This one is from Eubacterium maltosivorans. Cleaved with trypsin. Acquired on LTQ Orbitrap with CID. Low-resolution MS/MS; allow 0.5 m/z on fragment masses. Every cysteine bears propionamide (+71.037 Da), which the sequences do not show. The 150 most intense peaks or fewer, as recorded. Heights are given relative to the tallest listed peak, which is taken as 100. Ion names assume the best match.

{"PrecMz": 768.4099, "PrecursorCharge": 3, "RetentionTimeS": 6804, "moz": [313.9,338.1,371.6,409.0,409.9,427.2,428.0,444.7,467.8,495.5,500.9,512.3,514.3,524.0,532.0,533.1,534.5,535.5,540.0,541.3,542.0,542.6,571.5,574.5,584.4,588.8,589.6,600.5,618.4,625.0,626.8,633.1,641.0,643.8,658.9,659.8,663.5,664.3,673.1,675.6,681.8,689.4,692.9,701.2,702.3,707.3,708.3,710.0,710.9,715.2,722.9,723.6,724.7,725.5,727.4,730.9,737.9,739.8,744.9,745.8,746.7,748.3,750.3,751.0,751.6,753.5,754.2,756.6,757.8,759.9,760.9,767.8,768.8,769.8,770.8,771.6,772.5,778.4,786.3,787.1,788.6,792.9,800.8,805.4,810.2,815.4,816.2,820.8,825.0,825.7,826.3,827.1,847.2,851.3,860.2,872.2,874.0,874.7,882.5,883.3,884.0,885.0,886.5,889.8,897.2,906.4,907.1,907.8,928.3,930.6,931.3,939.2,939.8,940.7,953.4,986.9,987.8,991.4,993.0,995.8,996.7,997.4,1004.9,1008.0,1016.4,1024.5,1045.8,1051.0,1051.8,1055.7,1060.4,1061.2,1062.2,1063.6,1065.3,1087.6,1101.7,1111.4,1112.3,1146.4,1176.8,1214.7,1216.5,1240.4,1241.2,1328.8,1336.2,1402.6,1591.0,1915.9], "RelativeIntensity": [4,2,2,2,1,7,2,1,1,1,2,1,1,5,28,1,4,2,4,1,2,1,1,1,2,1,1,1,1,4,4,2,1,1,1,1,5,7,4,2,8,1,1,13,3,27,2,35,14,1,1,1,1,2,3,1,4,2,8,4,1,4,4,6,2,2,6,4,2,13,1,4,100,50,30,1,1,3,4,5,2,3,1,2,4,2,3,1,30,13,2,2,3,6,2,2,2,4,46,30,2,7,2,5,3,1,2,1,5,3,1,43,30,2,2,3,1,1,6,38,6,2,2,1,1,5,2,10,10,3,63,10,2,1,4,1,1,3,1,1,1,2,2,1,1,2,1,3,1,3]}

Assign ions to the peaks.
534.5 y4+, 663.5 y5+ +E, 778.4 y6+ +D, 532.0 y8++ +KR, 625.0 y10++ +AD, 681.8 y11++ +L, 710.0 y12++ +G, 825.0 y14++ +MV, 882.5 y15++ +D, 939.2 y16++ +L, 995.8 y17++ +L, 664.3 y17+++, 1060.4 y18++ +E, 707.3 y18+++, 744.9 y19+++ +L, 427.2 b4+, 786.3 b7+ +LDM, 1055.7 b10+ +VGL, 1065.3 b19++, 1051.0 y18-H2O++, 535.5 y4+ 13C

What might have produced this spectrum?
ALELLDMVGLADKRDEYPVR (0.99)

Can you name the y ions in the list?
y4, y5, y6, y8, y10, y11, y12, y14, y15, y16, y17, y18 and y19.

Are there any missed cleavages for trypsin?
2, on the C-terminal side of K13 and R14.

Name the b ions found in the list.
b4, b7, b10 and b19.